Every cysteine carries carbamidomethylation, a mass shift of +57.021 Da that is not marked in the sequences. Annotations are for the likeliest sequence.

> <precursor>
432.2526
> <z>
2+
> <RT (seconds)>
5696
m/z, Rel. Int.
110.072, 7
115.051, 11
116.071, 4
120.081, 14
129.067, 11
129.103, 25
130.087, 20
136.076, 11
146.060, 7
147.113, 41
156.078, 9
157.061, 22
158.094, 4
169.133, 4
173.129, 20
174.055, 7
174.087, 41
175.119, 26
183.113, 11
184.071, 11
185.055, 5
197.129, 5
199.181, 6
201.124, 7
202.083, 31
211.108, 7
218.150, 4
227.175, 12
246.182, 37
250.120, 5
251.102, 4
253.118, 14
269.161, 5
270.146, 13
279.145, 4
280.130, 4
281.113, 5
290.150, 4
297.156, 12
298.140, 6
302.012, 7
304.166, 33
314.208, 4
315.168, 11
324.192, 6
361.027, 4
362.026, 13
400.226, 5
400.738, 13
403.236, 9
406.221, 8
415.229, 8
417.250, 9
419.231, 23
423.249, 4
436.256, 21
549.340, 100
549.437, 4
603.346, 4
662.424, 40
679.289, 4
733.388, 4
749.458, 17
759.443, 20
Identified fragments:
549.340 → y4
147.113 → y1
174.087 → a2
662.424 → y5
246.182 → y2
304.166 → int(LW(kyn))
202.083 → b2
129.103 → y1-H2O
419.231 → y3-NH3
436.256 → y3
130.087 → y1-NH3
173.129 → int(SL-CO)
749.458 → y6
297.156 → b3-H2O
227.175 → int(LL)
183.113 → int(SL-H2O)
184.071 → b2-H2O
315.168 → b3
417.250 → int(LLW(kyn))
403.236 → int(LW(kyn)V)
201.124 → int(SL)
199.181 → int(LL-CO)
298.140 → b3-NH3
185.055 → b2-NH3
290.150 → int(W(kyn)V)
423.249 → prec-H2O++
314.208 → int(SLL)
Top hit: NSLLW(kyn)VK [45%]; alternatively NSILW(kyn)VK [45%]
Observed mass: 862.491 Da

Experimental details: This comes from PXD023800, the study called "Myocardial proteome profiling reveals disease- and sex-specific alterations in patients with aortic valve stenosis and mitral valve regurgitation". Origin (species): Homo sapiens. Recorded for this sample: run type: pooled QC; method: Q Exactive HF-X, label-free data-dependent acquisition, unfractionated. The peptides result from digestion with trypsin. The spectra were recorded with HCD fragmentation.